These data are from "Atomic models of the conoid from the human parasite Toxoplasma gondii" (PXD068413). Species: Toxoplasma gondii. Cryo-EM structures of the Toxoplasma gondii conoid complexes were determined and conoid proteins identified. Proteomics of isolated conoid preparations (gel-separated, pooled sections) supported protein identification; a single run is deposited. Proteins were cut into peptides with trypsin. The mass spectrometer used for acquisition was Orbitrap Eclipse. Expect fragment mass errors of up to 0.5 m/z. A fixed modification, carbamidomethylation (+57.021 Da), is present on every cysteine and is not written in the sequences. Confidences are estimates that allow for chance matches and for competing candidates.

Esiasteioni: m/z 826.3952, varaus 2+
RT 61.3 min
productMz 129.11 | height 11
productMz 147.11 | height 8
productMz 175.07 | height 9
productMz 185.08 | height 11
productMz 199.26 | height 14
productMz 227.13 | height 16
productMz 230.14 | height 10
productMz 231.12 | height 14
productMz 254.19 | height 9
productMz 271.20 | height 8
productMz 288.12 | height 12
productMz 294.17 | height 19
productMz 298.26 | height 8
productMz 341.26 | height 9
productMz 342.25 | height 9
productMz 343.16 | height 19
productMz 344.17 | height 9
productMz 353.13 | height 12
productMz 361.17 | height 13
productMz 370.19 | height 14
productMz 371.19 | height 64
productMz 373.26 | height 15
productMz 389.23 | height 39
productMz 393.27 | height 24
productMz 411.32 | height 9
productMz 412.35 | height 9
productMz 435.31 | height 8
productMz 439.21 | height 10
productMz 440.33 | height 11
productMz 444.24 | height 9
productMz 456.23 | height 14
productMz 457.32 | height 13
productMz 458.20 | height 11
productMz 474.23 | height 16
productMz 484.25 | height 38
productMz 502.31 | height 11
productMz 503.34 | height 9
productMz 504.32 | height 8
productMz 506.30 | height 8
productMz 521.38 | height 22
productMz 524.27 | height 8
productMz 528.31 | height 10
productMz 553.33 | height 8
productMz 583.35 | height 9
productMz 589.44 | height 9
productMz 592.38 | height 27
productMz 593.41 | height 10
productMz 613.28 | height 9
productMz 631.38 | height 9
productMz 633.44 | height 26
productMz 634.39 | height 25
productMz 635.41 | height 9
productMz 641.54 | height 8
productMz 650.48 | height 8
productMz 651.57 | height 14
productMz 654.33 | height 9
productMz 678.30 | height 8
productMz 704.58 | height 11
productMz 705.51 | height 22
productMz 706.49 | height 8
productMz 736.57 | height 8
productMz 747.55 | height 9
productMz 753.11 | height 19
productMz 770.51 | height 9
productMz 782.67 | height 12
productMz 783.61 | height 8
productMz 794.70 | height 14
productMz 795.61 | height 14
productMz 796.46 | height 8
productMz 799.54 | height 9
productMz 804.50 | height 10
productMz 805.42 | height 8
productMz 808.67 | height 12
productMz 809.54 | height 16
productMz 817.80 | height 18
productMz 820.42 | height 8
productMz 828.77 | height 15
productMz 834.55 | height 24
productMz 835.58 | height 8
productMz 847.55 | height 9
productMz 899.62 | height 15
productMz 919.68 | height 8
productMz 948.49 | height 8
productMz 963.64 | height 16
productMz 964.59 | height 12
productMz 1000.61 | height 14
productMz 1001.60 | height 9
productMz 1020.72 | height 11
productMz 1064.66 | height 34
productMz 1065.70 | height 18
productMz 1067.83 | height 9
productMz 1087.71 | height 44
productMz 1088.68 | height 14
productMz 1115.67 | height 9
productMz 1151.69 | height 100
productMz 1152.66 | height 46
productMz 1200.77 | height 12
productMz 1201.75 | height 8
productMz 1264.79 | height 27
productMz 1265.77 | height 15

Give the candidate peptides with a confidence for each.
NDGTISTEELAQVM(ox)K
Match confidence: secure, 99%

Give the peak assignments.
- 147.11: y1
- 294.17: y2
- 393.27: y3
- 521.38: y4
- 592.38: y5
- 705.51: y6
- 834.55: y7
- 963.64: y8
- 1064.66: y9
- 1151.69: y10
- 1264.79: y11
- 230.14: b2
- 370.19: b4-H2O
- 371.19: b4-NH3
- 484.25: b5-NH3
- 593.41: y5 13C
- 706.49: y6 13C
- 835.58: y7 13C
- 964.59: y8 13C
- 1065.70: y9 13C
- 1152.66: y10 13C
- 1265.77: y11 13C

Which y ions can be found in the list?
y1, y2, y3, y4, y5, y6, y7, y8, y9, y10 and y11.

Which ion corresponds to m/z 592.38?
The signal at m/z 592.38 is annotated y5: the last 5 residues (AQVMK), charge 1+.